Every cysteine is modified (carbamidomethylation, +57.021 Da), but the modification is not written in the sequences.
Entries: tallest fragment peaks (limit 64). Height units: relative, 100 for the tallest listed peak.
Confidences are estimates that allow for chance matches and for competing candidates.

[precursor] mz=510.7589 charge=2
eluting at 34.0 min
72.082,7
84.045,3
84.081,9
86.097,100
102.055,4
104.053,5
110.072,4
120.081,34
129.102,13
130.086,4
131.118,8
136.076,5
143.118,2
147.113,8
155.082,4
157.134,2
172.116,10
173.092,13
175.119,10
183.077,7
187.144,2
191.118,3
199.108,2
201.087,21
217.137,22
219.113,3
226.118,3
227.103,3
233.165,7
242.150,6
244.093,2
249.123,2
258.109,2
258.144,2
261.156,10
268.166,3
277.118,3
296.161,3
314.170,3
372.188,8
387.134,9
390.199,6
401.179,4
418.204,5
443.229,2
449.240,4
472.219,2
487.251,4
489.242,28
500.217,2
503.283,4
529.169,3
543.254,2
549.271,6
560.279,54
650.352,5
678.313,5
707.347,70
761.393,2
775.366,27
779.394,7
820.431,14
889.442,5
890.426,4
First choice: EAIFAANER (99%)
Calculated monoisotopic mass: 1019.5036 Da
Error: -0.4 ppm
Cleavages seen: 6 of 8
Identified fragments:
72.082,7 "unassigned"
84.045,3 "immonium E-H2O"
84.081,9 "unassigned"
86.097,100 "immonium L/I"
102.055,4 "a1"
104.053,5 "unassigned"
110.072,4 "unassigned"
120.081,34 "immonium F"
129.102,13 "unassigned"
130.086,4 "unassigned"
131.118,8 "unassigned"
136.076,5 "unassigned"
143.118,2 "unassigned"
147.113,8 "unassigned"
155.082,4 "unassigned"
157.134,2 "unassigned"
172.116,10 "unassigned"
173.092,13 "a2"
175.119,10 "y1"
183.077,7 "b2-H2O"
187.144,2 "unassigned"
191.118,3 "internal-FA-CO"
199.108,2 "unassigned"
201.087,21 "b2"
217.137,22 "unassigned"
219.113,3 "internal-FA"
226.118,3 "unassigned"
227.103,3 "unassigned"
233.165,7 "unassigned"
242.150,6 "unassigned"
244.093,2 "internal-NE"
249.123,2 "unassigned"
258.109,2 "unassigned"
258.144,2 "unassigned"
261.156,10 "unassigned"
268.166,3 "unassigned"
277.118,3 "unassigned"
296.161,3 "b3-H2O"
314.170,3 "b3"
372.188,8 "unassigned"
387.134,9 "unassigned"
390.199,6 "unassigned"
401.179,4 "y3-NH3"
418.204,5 "y3"
443.229,2 "b4-H2O"
449.240,4 "unassigned"
472.219,2 "y4-NH3"
487.251,4 "unassigned"
489.242,28 "y4"
500.217,2 "unassigned"
503.283,4 "unassigned"
529.169,3 "unassigned"
543.254,2 "y5-NH3"
549.271,6 "unassigned"
560.279,54 "y5"
650.352,5 "unassigned"
678.313,5 "unassigned"
707.347,70 "y6"
761.393,2 "unassigned"
775.366,27 "unassigned"
779.394,7 "unassigned"
820.431,14 "y7"
889.442,5 "unassigned"
890.426,4 "unassigned"
Probably co-isolated: IQEFIENK [z=2] - y1 147.113, b2 242.150, y2 261.156, y3 390.199, y4 503.283, y5 650.352, y6 779.394

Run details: Sample conditions: organism: Treponema phagedenis; material: cell pellet. Enzyme used for proteolysis: trypsin. Measurements were performed with Q Exactive as the instrument.